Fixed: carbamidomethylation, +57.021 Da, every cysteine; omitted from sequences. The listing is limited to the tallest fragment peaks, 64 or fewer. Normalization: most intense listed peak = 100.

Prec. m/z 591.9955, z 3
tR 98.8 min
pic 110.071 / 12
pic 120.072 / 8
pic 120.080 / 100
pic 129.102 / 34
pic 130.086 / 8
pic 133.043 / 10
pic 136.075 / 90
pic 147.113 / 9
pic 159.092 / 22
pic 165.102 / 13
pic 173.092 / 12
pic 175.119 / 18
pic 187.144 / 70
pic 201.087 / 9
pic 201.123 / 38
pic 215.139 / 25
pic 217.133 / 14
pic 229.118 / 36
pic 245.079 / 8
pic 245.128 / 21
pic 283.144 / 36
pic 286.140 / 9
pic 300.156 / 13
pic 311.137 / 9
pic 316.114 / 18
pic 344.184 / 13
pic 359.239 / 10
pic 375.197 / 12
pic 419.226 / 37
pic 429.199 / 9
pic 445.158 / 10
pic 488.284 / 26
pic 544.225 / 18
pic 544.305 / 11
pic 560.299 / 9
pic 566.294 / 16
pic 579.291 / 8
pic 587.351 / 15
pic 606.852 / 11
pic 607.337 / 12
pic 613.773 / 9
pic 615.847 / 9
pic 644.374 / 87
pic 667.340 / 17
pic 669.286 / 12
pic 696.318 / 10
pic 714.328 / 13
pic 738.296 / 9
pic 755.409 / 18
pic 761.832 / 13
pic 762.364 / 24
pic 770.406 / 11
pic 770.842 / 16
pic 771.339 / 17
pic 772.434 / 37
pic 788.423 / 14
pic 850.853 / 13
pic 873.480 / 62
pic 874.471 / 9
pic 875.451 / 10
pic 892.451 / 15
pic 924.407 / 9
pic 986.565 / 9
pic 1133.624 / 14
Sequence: TLEVTPFLTQGVEALR
Match confidence: 99%
Modified residues: none
Chemical formula: C80H132N20O25
Precursor mass error: -1.5 ppm
Intensity explained: 54%
Organism: Toxoplasma gondii
Interpreted peaks:
| m/z | ion |
|---|---|
| 175.119 | y1 |
| 359.239 | y3 |
| 488.284 | y4 |
| 587.351 | y5 |
| 644.374 | y6 |
| 772.434 | y7 |
| 873.480 | y8 |
| 986.565 | y9 |
| 1133.624 | y10 |
| 615.847 | y11²⁺ |
| 215.139 | b2 |
| 344.184 | b3 |
| 544.305 | b5 |
| 788.423 | b7 |
| 755.409 | y7-NH3 |
| 607.337 | y11-NH3²⁺ |
| 770.406 | b7-H2O |
| 187.144 | a2 |
| 173.092 | int EA-CO |
| 201.087 | int EA |
| 201.123 | int VT |
| 217.133 | int PF-CO |
| 229.118 | int EV |
| 245.128 | int PF |
| 286.140 | int GVE |
| 300.156 | int VEA |
| 120.080 | imm. F |

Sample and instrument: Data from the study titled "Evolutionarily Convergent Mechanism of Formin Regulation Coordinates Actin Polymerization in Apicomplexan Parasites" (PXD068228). The sample was sourced from Toxoplasma gondii ME49. Sample details: strain: ME49; extract: in-gel tryptic digest. For digestion, trypsin was used. Spectra were acquired on Orbitrap Eclipse.